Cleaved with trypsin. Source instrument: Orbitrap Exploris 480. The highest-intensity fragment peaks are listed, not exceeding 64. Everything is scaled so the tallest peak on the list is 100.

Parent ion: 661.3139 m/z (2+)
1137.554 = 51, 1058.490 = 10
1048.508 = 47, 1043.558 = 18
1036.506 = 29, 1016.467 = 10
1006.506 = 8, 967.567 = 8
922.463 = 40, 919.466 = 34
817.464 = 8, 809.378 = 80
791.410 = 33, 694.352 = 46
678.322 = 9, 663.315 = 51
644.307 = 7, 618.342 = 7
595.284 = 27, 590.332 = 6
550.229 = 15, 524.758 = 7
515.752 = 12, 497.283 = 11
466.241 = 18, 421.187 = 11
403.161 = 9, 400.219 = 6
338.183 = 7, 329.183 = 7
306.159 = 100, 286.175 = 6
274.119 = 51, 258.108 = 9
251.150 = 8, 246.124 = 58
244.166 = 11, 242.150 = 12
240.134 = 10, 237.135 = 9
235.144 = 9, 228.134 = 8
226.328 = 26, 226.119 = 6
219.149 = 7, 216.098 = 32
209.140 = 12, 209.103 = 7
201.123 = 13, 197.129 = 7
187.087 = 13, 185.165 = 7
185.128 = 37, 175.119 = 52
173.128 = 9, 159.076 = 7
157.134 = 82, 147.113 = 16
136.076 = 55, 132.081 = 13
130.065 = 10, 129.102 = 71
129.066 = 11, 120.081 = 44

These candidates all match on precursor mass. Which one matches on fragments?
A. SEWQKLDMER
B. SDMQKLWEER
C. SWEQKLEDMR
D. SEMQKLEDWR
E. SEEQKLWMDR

Option C. The counts of b and y ions that match are 6 for A, 1 for B, 12 for C, 1 for D and 2 for E.

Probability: 0.99
Annotated peaks:
306.159,y2+
246.124,a2+
175.119,y1+
274.119,b2+
663.315,y5+
1048.508,y8+
919.466,y7+
791.410,y6+
550.229,y4+
515.752,y8-H2O++
421.187,y3+
1016.467,b8+
403.161,b3+
524.758,y8++